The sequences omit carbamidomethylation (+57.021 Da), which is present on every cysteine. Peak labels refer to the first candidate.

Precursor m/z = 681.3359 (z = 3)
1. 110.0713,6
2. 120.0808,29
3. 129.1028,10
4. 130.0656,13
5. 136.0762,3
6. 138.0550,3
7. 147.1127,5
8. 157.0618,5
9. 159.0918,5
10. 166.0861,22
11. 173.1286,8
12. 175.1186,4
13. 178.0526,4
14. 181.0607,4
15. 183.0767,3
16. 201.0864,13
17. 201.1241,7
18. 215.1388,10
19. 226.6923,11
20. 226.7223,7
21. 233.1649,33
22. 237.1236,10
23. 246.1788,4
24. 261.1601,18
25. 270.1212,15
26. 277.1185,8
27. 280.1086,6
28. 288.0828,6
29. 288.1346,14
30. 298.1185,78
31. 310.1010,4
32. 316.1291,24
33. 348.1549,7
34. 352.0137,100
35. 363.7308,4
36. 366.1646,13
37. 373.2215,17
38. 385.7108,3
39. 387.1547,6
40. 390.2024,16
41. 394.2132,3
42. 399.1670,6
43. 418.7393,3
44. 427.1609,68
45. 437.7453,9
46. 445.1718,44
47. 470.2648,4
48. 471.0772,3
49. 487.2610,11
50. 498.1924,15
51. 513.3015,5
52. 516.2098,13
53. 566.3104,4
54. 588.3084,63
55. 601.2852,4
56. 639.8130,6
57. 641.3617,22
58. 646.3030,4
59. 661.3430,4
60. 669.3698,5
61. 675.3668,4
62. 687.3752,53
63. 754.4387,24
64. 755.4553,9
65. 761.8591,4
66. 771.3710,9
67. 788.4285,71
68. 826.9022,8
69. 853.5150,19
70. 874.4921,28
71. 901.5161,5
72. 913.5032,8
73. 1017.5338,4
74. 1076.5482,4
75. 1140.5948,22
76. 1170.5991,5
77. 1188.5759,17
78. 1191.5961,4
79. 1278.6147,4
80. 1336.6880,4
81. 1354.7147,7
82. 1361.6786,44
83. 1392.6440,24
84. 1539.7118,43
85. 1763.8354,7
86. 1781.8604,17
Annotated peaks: 1539.7118 [y14], 233.1649 [a2], 120.0808 [immonium F], 874.4921 [y8], 1392.6440 [y13], 261.1601 [b2], 1781.8604 [y16], 390.2024 [b3], 129.1028 [y1-H2O], 437.7453 [y8 2+], 826.9022 [y15 2+], 1763.8354 [y16-H2O], 639.8130 [y12 2+], 110.0713 [immonium H], 147.1127 [y1], 761.8591 [y14-NH3 2+], 1278.6147 [y12], 246.1788 [y2], 470.2648 [y4], 1076.5482 [y10], 1191.5961 [y11]
Candidate sequences:
- LFEIFNSDSDPHGISHVK, 99%
Elemental formula: C92H136N24O29; Intensity explained: 22%; Order not shown by the fragments: L1-F2, S9-D10, P11-I14, S15-H16

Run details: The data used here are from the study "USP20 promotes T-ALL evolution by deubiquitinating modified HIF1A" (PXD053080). Sample species: Homo sapiens. Sample details: material: cell lysate immunoprecipitate; genotype: USP20-Flag overexpression; treatment: anti-Flag (USP20-Flag) pull-down. Peptides were produced with trypsin as the protease. Which instrument? Orbitrap Exploris 480. These are deconvoluted peaks, so an ion of higher charge, the precursor included, can appear at its 1+ m/z.